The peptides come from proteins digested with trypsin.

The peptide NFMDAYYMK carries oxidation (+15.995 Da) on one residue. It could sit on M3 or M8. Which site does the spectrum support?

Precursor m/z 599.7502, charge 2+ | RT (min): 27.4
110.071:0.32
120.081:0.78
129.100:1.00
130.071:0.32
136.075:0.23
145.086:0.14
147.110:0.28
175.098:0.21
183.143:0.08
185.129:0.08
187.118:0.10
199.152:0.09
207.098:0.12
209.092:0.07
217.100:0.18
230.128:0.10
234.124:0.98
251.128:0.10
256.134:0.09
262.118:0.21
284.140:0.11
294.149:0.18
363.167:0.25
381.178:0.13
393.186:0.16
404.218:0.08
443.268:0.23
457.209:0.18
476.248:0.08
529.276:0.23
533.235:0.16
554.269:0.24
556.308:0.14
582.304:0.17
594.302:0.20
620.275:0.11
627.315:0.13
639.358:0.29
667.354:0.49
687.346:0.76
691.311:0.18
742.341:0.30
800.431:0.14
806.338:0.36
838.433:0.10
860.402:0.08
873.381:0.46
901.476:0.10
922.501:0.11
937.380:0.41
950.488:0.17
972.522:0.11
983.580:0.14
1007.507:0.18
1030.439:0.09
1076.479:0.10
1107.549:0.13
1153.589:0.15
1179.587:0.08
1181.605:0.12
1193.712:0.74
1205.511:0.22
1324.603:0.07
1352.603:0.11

Supporting ion data: y2 at 294.149, y3 at 457.209 and y6 at 806.338. Fit: M8, not M3. The peptide is NFMDAYYM[+15.9949]K; the site is M8.

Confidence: 99%
Assigned peaks:
y1	147.11
y2	294.15
y3	457.21
y4	620.28
y5	691.31
y6	806.34
y7	937.38
b2	262.12
y1-H2O	129.10
y5-CH4SO	627.32
y6-CH4SO	742.34
y7-CH4SO	873.38
a2	234.12
imm F	120.08
imm Y	136.08